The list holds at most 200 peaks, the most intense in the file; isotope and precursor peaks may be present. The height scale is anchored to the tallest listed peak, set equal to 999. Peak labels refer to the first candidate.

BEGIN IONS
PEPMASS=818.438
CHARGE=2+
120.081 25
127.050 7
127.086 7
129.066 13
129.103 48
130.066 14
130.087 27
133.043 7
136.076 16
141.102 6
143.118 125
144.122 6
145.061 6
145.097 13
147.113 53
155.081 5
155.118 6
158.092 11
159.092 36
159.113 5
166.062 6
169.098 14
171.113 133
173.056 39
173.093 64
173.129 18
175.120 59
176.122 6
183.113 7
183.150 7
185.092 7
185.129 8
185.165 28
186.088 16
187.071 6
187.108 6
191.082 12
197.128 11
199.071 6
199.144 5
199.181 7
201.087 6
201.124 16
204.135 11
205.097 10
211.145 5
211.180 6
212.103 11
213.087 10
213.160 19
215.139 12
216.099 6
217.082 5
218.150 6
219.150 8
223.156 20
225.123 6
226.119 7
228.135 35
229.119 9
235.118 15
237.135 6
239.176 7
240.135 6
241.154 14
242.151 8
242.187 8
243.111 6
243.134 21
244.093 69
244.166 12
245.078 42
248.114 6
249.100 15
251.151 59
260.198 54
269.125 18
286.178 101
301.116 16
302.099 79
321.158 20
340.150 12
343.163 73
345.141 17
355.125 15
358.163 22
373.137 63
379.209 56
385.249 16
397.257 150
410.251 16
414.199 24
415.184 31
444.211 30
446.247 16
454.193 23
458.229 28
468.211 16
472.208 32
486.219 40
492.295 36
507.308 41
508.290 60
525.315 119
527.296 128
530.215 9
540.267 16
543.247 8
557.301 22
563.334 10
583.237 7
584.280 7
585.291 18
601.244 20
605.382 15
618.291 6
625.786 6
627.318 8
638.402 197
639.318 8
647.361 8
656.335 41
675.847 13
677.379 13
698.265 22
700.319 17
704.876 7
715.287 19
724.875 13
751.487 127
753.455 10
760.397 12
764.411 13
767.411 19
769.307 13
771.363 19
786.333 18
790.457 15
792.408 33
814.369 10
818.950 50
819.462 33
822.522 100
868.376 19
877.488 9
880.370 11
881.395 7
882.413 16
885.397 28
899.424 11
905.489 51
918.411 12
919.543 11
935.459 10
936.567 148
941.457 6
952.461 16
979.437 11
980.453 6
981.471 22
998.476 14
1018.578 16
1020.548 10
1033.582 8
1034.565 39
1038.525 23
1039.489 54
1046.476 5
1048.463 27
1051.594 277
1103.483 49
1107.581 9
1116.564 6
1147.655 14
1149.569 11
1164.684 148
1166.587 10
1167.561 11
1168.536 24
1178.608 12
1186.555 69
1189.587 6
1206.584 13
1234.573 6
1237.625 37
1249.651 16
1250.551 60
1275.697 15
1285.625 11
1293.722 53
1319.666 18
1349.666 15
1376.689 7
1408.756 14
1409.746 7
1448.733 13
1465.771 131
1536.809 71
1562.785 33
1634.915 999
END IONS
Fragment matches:
| m/z | ion |
|---|---|
| 147.113 | y1 +K |
| 260.198 | y2 +I |
| 397.257 | y3 +H |
| 525.315 | y4 +Q |
| 638.402 | y5 +I |
| 751.487 | y6 +I |
| 822.522 | y7 +A |
| 936.567 | y8 +N |
| 1051.594 | y9 +D |
| 1164.684 | y10 +L |
| 1293.722 | y11 +E |
| 647.361 | y11 2+ |
| 1408.756 | y12 +D |
| 704.876 | y12 2+ |
| 1465.771 | y13 +G |
| 1536.809 | y14 +A |
| 171.113 | b2 +VA |
| 228.135 | b3 +G |
| 343.163 | b4 +D |
| 472.208 | b5 +E |
| 585.291 | b6 +L |
| 700.319 | b7 +D |
| 885.397 | b9 +NA |
| 998.476 | b10 +I |
| 1376.689 | b13 +IQH |
| 129.103 | y1-H2O |
| 130.087 | y1-NH3 |
| 242.187 | y2-H2O |
| 507.308 | y4-H2O |
| 508.290 | y4-NH3 |
| 919.543 | y8-NH3 |
| 1033.582 | y9-H2O |
| 1034.565 | y9-NH3 |
| 1147.655 | y10-NH3 |
| 1448.733 | y13-NH3 |
| 724.875 | y13-NH3 2+ |
| 760.397 | y14-NH3 2+ |
| 454.193 | b5-H2O |
| 868.376 | b9-NH3 |
| 143.118 | a2 |
| 444.211 | a5 |
| 129.066 | internal-AG |
| 145.061 | internal-GD-CO |
| 158.092 | internal-NA-CO |
| 173.056 | internal-GD |
| 185.129 | internal-AI |
| 186.088 | internal-NA |
| 201.124 | internal-LD-CO |
| 215.139 | internal-EL-CO |
| 217.082 | internal-DE-CO |
| 223.156 | internal-HI-CO |
| 225.123 | internal-EL-H2O |
| 229.119 | internal-LD |
| 242.151 | internal-IQ |
| 243.134 | internal-EL |
| 244.093 | internal-AGD |
| 245.078 | internal-DE |
| 251.151 | internal-HI |
| 301.116 | internal-DNA |
| 302.099 | internal-GDE |
| 340.150 | internal-DEL-H2O |
| 358.163 | internal-DEL |
| 373.137 | internal-AGDE |
| 379.209 | internal-IQH |
| 414.199 | internal-LDNA |
| 415.184 | internal-GDEL |
| 492.295 | internal-IIQH |
| 144.122 | a2 13C |
Leading candidate: VAGDELDNAIIQHIK [0.99]
Modified residues: none; Formula: C71H118N20O24; Cleavages seen: 14 of 14; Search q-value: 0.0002; Taxon: Streptomyces rimosus; Observed mass: 1634.861 Da

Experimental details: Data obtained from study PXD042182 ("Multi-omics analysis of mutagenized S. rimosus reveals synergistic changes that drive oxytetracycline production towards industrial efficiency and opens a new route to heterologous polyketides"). Derived from Streptomyces rimosus subsp. rimosus. Recorded for this sample: material: cells. enzyme=trypsin. The peptides were measured on Q Exactive HF. Processing: isotope clusters collapsed and converted to charge 1; other peaks left as measured.